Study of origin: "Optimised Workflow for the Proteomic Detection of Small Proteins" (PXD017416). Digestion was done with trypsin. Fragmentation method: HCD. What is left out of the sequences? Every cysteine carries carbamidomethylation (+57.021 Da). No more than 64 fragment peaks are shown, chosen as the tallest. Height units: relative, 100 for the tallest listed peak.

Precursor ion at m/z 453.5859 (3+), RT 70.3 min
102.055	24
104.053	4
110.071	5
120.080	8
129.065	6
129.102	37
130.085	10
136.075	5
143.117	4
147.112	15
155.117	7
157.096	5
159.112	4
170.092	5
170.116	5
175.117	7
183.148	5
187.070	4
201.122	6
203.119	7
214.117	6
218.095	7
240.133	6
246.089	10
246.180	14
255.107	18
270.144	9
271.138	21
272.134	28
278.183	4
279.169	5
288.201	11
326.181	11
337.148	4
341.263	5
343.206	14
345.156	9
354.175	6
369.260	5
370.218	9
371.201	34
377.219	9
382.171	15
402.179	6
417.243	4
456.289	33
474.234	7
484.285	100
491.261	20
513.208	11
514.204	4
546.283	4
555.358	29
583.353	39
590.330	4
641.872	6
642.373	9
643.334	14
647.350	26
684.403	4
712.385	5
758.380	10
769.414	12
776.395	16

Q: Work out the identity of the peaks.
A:
m/z 147.112: y1
m/z 246.180: y2
m/z 377.219: y3
m/z 491.261: y4
m/z 590.330: y5
m/z 647.350: y6
m/z 776.395: y7
m/z 272.134: b2
m/z 371.201: b3
m/z 484.285: b4
m/z 583.353: b5
m/z 769.414: b7
m/z 129.102: y1-H2O
m/z 130.085: y1-NH3
m/z 474.234: y4-NH3
m/z 758.380: y7-H2O
m/z 255.107: b2-NH3
m/z 354.175: b3-NH3
m/z 343.206: a3
m/z 456.289: a4
m/z 555.358: a5
m/z 157.096: internal GV
m/z 187.070: internal EG
m/z 214.117: internal VN
m/z 218.095: internal NM-CO
m/z 246.089: internal NM
m/z 271.138: internal GVN
m/z 345.156: internal VNM
m/z 369.260: internal RVL
m/z 402.179: internal GVNM
m/z 102.055: immonium E
m/z 104.053: immonium M

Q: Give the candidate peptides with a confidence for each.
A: DRVLVEGVNMVK
Assignment confidence: 0.99
Next best: none found

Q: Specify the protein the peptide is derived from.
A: Large ribosomal subunit protein uL24 (rplX, P0CI78), residues 31 to 42.

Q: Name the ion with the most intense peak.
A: The ion observed at m/z 484.285 is b4. It represents the first 4 residues (DRVL), charge 1+.

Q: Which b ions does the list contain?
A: b2, b3, b4, b5 and b7.

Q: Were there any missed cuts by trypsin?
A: The chain stayed uncut after R2, which makes 1.